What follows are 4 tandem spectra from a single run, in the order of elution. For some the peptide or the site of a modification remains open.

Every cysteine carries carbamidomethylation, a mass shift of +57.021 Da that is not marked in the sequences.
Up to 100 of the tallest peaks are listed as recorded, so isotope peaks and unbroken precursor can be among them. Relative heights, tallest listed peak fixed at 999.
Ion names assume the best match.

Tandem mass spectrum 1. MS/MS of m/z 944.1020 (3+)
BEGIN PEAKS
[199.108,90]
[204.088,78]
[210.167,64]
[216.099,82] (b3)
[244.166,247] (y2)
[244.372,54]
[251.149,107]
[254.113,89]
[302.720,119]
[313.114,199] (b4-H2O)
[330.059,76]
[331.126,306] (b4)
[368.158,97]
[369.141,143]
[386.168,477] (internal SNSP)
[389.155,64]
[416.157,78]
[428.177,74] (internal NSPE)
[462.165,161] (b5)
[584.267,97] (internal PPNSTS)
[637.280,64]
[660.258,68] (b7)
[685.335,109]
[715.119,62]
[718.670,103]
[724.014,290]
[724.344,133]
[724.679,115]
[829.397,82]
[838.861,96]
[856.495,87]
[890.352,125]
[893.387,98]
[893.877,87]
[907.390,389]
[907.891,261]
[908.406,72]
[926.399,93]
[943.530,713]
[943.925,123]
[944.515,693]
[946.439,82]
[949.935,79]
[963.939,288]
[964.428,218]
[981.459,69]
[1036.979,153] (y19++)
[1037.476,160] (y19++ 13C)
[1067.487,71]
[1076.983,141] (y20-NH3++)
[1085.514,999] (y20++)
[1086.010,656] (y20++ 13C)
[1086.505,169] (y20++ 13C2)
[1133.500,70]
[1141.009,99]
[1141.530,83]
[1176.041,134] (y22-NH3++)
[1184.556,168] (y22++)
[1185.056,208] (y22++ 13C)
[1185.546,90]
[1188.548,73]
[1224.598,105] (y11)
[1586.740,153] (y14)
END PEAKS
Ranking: {"AGSDMPTPPNSTSPHQSESNSPEHLPK as its M+1 isotope": "probable"}
Monoisotopic mass: 2828.2671 Da | Explained intensity: 44% | Order taken from the database: A1-S3, P6-T7, P9-S13, P14-Q16, S17-L25, P26-K27

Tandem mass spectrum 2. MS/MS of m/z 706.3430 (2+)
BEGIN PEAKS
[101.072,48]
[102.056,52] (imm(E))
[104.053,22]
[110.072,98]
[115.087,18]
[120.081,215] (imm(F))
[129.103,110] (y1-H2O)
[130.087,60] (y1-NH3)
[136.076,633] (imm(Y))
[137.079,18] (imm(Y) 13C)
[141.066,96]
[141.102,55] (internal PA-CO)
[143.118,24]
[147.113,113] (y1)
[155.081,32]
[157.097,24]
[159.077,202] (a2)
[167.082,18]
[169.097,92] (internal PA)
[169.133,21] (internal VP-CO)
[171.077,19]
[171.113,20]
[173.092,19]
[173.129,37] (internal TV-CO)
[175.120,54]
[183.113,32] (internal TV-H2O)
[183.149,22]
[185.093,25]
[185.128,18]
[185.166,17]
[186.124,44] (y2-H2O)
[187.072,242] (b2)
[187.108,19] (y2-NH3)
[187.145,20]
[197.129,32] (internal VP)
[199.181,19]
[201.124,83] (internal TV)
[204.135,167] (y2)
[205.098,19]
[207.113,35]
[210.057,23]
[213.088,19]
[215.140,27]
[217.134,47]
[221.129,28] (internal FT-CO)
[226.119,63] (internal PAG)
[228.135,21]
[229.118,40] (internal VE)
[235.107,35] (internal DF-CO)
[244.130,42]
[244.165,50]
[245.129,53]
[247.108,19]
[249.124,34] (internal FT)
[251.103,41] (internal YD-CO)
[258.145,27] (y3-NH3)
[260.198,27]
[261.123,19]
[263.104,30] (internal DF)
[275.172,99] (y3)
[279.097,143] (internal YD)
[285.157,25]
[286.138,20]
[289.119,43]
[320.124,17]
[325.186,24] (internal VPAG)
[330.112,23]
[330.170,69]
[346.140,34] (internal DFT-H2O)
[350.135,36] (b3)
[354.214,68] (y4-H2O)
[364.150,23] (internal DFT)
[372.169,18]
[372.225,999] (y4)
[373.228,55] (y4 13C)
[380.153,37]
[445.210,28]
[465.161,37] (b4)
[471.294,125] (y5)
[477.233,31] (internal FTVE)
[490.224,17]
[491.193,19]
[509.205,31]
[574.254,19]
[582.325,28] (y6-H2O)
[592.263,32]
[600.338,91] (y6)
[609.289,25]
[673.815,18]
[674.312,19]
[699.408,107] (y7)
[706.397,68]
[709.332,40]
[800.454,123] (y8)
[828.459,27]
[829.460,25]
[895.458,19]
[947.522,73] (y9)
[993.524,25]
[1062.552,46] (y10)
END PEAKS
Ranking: {"GEYDFTVEVPAGK": "secure"}
Monoisotopic mass: 1410.6667 Da | Precursor error: +3.4 ppm | Explained intensity: 74% | Specificity: one end was not made by the enzyme | Order taken from the database: G1-E2

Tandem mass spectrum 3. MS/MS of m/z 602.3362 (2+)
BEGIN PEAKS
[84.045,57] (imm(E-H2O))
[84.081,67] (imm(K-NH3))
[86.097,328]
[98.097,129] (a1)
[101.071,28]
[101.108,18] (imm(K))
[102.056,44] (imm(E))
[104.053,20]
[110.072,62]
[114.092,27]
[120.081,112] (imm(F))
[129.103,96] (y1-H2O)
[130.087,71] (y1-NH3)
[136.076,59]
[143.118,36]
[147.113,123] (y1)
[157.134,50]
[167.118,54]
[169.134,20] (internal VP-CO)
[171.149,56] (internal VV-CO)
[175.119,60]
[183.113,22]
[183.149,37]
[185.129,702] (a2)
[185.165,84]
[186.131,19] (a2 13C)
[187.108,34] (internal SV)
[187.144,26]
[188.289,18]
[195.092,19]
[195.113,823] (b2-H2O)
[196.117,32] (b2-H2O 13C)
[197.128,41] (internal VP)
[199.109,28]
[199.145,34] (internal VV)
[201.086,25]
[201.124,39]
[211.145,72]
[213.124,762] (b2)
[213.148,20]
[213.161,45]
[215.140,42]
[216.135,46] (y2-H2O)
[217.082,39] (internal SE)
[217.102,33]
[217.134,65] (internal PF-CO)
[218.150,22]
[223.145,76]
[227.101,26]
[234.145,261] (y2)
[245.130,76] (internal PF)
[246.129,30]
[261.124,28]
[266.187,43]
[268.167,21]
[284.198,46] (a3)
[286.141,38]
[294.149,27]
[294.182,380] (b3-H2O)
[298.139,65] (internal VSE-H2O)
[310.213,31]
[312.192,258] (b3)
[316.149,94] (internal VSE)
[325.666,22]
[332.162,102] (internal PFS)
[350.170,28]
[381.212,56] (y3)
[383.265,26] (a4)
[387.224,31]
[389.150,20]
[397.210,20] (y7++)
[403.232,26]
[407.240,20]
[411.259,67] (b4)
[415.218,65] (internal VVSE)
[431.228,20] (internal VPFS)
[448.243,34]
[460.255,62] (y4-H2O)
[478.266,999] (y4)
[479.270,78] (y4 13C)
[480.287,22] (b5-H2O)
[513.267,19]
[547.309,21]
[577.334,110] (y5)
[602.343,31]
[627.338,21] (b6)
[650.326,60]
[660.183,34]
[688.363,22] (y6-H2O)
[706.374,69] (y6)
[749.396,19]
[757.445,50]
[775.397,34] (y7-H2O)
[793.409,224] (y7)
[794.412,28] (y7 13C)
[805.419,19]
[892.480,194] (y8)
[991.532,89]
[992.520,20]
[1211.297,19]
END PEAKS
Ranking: {"[Delta:H(2)C(2)]-VSVVSEVPFSK": "probable"}
Monoisotopic mass: 1202.6547 Da | Precursor error: +2.6 ppm | Explained intensity: 76% | Order taken from the database: V1-S2

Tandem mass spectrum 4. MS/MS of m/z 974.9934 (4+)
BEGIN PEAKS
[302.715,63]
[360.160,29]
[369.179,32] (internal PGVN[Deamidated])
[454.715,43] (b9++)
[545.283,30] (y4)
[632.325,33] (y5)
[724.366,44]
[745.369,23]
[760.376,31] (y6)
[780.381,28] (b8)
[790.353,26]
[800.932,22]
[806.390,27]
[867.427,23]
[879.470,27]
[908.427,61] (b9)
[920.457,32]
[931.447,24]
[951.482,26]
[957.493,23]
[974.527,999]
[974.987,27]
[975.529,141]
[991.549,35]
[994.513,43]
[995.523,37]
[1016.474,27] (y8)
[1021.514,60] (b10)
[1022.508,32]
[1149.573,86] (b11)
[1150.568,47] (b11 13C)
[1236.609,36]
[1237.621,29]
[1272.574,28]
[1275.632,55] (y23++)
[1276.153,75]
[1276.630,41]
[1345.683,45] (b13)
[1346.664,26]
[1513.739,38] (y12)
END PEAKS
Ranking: {"AVSAHGEQQLQPVPGVN[Deamidated]GVDLNAVLQQQQQQSQNQR as its M+2 isotope": "uncertain", "AVSAHGEQQLQPVPGVNGVDLN[Deamidated]AVLQQQQQQSQNQR as its M+2 isotope": "outside chance"}

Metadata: Species in the dataset: Caenorhabditis elegans and Homo sapiens. enzyme=trypsin. Precursors were fragmented using HCD; instrument: Q Exactive HF.